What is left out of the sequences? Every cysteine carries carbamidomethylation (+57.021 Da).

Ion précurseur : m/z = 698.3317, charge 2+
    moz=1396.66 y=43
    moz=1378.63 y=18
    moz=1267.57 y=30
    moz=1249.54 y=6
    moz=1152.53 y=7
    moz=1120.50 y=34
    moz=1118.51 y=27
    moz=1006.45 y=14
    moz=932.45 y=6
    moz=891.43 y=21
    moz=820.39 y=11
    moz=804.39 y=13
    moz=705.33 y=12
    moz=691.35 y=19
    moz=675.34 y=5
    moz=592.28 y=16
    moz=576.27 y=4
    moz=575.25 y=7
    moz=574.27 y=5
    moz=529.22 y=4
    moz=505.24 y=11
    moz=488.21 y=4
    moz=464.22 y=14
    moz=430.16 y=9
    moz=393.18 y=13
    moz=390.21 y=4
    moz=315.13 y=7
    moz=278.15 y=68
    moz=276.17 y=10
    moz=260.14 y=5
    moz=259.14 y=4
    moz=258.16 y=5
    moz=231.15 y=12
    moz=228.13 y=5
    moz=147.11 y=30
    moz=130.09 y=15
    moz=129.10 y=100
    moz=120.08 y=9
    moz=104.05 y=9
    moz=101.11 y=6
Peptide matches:
* KFNDAEVQADMK: 99%
Calculated monoisotopic mass: 1394.6500 Da
Mass error: -0.8 ppm
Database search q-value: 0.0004
Source protein: Heat shock protein 70 (SMACR_08900, A0A8S8ZGZ7)
Position in protein: 75-86
Taxon: Sordaria macrospora
Order not shown by the fragments: none
Explained peaks: a1 (101.11), immonium M (104.05), immonium F (120.08), y1-H2O (129.10), y1-NH3 (130.09), y1 (147.11), int VQ (228.13), b2-H2O (258.16), b2-NH3 (259.14), y2-H2O (260.14), b2 (276.17), y2 (278.15), int QAD (315.13), b3 (390.21), y3 (393.18), int NDAE (430.16), y4 (464.22), b4-NH3 (488.21), b4 (505.24), y5-H2O (574.27), y5-NH3 (575.25), y5 (592.28), y6 (691.35), b6 (705.33), b7 (804.39), y7 (820.39), y8 (891.43), b8 (932.45), y9 (1006.45), b10 (1118.51), y10 (1120.50), b11 (1249.54), y11 (1267.57)

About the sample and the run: The sample was obtained from Sordaria macrospora. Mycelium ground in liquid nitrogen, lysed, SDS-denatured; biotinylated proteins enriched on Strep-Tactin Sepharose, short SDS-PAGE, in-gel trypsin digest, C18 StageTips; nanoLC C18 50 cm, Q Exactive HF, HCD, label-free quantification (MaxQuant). Experimental condition: material: mycelium; medium: Sordaria Westergaard's medium with 50 nM biotin and 40 mg/L arginine; time: 4 days growth; treatment: biotin boost 10 µM, 30 min; extract: biotin affinity purification (Strep-Tactin). Digested with trypsin. Instrument: Q Exactive HF. Multiply charged fragments may be listed at their singly charged m/z, since the data were charge-deconvoluted.